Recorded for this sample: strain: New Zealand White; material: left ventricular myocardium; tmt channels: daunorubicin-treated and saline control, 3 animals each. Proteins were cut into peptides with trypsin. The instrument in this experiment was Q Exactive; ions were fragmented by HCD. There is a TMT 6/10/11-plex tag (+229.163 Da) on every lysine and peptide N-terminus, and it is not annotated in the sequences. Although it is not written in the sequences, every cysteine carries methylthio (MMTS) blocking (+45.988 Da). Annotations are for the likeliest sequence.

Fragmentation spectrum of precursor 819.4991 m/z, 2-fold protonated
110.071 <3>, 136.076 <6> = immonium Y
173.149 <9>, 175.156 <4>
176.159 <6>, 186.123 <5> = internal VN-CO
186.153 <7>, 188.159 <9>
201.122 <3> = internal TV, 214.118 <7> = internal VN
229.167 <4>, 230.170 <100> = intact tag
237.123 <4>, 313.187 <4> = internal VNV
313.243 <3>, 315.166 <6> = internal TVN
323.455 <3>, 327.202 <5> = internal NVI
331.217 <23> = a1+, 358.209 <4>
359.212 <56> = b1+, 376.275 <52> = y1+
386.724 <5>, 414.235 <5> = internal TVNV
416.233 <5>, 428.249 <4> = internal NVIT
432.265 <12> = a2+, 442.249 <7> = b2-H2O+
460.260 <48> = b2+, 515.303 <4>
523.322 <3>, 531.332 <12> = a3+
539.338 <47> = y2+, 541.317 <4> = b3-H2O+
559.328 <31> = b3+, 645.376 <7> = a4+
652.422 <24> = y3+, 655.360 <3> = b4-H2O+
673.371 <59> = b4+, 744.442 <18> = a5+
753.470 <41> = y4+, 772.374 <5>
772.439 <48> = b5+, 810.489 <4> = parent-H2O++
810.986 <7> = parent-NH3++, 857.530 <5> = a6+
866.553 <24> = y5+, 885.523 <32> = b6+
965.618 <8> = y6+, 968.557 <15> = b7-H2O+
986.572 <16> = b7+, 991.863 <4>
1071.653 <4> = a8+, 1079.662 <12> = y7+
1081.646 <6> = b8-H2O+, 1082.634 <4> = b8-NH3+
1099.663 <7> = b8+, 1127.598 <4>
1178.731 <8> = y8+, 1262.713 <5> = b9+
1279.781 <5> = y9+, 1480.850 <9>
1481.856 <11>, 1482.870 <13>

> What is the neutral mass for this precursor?
The expression (m/z − 1.00728) × 2 evaluates to 1636.984 Da.

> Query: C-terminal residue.
The residue is lysine (K).

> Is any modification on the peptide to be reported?
Nope.

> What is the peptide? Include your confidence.
ETVNVITLYK - almost certain, 99%

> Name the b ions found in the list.
b1, b2, b3, b4, b5, b6, b7, b8 and b9.

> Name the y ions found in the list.
y1, y2, y3, y4, y5, y6, y7, y8 and y9.